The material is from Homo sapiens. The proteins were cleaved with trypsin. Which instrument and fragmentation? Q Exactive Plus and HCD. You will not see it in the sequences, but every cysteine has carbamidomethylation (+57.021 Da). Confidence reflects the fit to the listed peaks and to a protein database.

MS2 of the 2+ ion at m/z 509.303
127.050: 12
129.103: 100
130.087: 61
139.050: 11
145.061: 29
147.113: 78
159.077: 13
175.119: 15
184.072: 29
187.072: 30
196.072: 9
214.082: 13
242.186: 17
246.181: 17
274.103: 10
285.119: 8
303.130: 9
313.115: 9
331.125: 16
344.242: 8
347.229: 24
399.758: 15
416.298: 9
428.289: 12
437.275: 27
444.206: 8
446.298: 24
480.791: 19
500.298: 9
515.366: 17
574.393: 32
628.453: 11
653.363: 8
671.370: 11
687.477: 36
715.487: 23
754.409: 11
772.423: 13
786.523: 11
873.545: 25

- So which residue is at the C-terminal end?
  Lysine [K].

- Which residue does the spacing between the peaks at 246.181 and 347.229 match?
  Taking the difference yields 101.048, in agreement with threonine (T), residue mass 101.048.

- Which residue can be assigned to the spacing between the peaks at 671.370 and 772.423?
  The gap amounts to 101.053; the matching residue is threonine (T) at residue mass 101.048.

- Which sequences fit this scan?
  GSGELKVTVK
Certainty: 99%

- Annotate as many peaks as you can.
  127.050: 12 b2-H2O
129.103: 100 y1-H2O
130.087: 61 y1-NH3
139.050: 11 n/a
145.061: 29 b2
147.113: 78 y1
159.077: 13 int(GE-CO)
175.119: 15 n/a
184.072: 29 b3-H2O
187.072: 30 int(GE)
196.072: 9 n/a
214.082: 13 n/a
242.186: 17 int(LK)
246.181: 17 y2
274.103: 10 int(SGE)
285.119: 8 n/a
303.130: 9 a4
313.115: 9 b4-H2O
331.125: 16 b4
344.242: 8 y6 2+
347.229: 24 y3
399.758: 15 y7-H2O 2+
416.298: 9 n/a
428.289: 12 y4-H2O
437.275: 27 y8 2+
444.206: 8 b5
446.298: 24 y4
480.791: 19 y9 2+
500.298: 9 parent-H2O 2+
515.366: 17 n/a
574.393: 32 y5
628.453: 11 n/a
653.363: 8 b7-H2O
671.370: 11 b7
687.477: 36 y6
715.487: 23 n/a
754.409: 11 b8-H2O
772.423: 13 b8
786.523: 11 n/a
873.545: 25 y8

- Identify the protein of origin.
  Filamin-A (FLNA, P21333), residues 511 to 520; number of other genes with the same peptide: 1.

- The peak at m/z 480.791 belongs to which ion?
  The ion y9 2+ gives the peak at m/z 480.791; it corresponds to the last 9 residues (SGELKVTVK), charge 2+.

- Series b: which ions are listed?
  b2, b4, b5, b7 and b8.

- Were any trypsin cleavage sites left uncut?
  1 altogether: after K6.